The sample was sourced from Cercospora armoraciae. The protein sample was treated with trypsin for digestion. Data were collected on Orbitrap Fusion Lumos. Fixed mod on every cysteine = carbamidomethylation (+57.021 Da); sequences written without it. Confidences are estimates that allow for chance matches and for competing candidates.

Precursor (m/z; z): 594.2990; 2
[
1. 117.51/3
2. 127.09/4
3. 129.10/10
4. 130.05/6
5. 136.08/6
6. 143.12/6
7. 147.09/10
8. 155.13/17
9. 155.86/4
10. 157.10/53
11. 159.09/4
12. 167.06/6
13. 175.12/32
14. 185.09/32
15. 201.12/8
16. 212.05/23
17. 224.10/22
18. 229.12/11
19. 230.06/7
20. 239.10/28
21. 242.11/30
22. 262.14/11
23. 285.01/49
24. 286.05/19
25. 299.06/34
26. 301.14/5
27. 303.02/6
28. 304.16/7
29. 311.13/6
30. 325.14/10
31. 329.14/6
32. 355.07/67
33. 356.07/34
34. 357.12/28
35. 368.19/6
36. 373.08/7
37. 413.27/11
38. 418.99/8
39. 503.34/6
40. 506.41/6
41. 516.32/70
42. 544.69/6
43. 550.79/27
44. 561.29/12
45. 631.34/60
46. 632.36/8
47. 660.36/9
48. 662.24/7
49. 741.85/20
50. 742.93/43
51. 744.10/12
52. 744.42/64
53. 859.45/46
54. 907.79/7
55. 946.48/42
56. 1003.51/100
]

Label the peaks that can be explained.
{"y1": 175.12, "y2": 304.16, "y4": 516.32, "y5": 631.34, "y6": 744.42, "y7": 859.45, "y8": 946.48, "y9": 1003.51, "y10(2+)": 550.79, "b2": 185.09, "b4": 329.14, "b3-H2O": 224.10, "b4-H2O": 311.13, "a2": 157.10, "int(DI-CO)": 201.12, "int(DI)": 229.12}

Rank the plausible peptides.
SPGSDIDLVER
Confidence in the match: very strong
Close rivals: none close

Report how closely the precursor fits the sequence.
Calculated m/z: 594.2988; error: +0.4 ppm.

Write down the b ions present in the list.
b2 and b4.

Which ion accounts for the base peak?
You are looking at y9 at m/z 1003.51, which corresponds to the last 9 residues (GSDIDLVER), charge 1+.